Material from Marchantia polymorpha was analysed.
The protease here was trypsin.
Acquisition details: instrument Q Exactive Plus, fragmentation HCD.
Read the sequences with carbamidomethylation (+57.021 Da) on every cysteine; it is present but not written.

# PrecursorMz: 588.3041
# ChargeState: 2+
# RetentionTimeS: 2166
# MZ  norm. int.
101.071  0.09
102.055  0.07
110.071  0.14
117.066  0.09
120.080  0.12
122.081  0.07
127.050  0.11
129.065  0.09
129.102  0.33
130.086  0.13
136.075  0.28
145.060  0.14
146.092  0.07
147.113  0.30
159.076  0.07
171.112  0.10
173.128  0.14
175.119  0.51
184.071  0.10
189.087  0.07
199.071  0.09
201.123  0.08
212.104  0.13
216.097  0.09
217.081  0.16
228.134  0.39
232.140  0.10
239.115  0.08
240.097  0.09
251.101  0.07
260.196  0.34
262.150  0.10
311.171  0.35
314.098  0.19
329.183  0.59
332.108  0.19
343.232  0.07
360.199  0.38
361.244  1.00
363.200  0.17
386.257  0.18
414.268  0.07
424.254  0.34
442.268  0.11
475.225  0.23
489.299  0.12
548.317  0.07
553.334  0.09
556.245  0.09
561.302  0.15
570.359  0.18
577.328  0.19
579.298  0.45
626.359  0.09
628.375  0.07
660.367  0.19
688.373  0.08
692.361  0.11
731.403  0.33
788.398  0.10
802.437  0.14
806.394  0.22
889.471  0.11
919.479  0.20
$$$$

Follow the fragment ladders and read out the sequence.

The precursor ion (m/z 588.3041, charge 2+) has a neutral mass of 1174.594 Da.

y ladder, starting at 19.018 for water plus a proton, read from the C-terminus:
y1 175.119: +156.101 = R
y2 262.150: +87.031 = S
y3 363.200: +101.050 = T
y5 577.328: +214.128 = a gap, perhaps L/I + T
y6 692.361: +115.033 = D
y7 806.394: +114.033 = N
y8 919.479: +113.085 = L/I
The whole peptide (MH+) lies 256.12 above the last y ion, matching possibly Q + Q

Partial sequence: <256.12>LND<214.128>TSR. I and L are not distinguished.

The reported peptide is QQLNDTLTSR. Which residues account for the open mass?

256.12 Da is QQ, whose residues add up to 256.117.
214.128 Da is TL, whose residues add up to 214.132.
The peptide's calculated mass is 1174.594 Da.

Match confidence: near certain
Ions assigned: 101.071 a1+; 175.119 y1+; 239.115 b2-H2O+; 240.097 b2-NH3+; 262.150 y2+; 363.200 y3+; 577.328 y5+; 579.298 precursor-H2O++; 692.361 y6+; 788.398 y7-H2O+; 806.394 y7+; 919.479 y8+